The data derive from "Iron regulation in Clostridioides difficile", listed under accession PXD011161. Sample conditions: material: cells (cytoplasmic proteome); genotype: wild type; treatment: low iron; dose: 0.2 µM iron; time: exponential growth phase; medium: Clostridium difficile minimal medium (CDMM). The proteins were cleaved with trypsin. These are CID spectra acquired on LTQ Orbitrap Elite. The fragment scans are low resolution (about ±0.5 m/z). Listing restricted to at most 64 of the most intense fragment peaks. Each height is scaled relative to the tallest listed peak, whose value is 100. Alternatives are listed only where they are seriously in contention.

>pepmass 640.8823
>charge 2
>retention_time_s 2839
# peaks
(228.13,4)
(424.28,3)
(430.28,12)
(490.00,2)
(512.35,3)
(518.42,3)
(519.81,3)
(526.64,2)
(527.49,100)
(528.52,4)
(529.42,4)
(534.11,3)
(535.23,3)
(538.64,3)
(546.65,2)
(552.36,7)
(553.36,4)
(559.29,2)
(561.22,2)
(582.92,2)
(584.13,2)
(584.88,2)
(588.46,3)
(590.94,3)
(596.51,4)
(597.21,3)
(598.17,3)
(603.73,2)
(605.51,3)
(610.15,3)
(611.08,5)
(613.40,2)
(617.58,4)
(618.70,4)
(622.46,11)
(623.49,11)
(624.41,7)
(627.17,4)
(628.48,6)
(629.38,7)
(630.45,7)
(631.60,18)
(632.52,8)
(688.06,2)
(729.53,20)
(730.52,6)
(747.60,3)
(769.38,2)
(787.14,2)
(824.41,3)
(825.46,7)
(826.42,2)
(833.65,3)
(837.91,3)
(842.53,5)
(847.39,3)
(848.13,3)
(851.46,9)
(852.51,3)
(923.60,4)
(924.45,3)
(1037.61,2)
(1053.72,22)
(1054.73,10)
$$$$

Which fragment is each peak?
430.28 y(4); 630.45 y(6) +TV; 729.53 y(7) +V; 842.53 y(8) +I; 1053.72 y(10) +PN; 527.49 y(10)++; 228.13 b(2) +LN; 552.36 b(5) +PNI; 851.46 b(8) +VTV; 512.35 y(5)-NH3; 613.40 y(6)-NH3; 535.23 b(5)-NH3; 631.60 p-H2O++; 730.52 y(7) 13C; 852.51 b(8) 13C; 1054.73 y(10) 13C

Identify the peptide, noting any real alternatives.
LNPNIVTVPVSK
Posterior probability: 0.99